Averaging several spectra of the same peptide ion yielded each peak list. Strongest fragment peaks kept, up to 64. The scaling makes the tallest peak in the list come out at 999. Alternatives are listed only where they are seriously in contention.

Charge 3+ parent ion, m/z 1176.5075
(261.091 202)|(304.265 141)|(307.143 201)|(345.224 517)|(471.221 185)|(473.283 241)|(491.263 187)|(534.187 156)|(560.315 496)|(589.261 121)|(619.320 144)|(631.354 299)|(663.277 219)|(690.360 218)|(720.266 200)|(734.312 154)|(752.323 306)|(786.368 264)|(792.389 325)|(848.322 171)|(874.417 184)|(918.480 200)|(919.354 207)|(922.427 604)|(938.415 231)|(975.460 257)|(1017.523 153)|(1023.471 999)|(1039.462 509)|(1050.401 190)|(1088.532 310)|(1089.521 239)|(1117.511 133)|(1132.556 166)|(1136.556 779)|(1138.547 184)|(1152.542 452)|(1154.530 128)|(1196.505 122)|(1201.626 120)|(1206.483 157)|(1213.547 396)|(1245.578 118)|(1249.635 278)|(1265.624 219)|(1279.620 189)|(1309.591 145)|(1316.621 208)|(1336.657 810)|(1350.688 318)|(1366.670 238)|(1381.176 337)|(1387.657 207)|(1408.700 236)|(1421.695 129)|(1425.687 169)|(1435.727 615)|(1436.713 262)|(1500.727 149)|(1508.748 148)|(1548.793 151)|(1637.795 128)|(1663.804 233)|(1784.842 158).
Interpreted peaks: y3 at 345.224 | y4 at 473.283 | b5 at 534.187 | y5 at 560.315 | y6 at 631.354 | b6 at 720.266 | b7 at 848.322 | b8 at 919.354 | y8 at 922.427 | y9 at 1023.471 | b9 at 1050.401 | y10 at 1136.556 | b11 at 1206.483 | y11 at 1249.635 | y12 at 1350.688 | y14 at 1508.748 | y15 at 1637.795 | y16 at 1784.842
Candidates, best first:
* GSMEEWQAMGVMNYEM(ox)ESATLLTMC(cam)ASQGLR (0.65)
* GSMEEWQAMGVM(ox)NYEMESATLLTMC(cam)ASQGLR (0.35)
From protein: Uridine phosphorylase (udp, P12758)
Position in protein: 182-212

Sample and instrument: Sample from Escherichia coli. Fragmentation mode: HCD.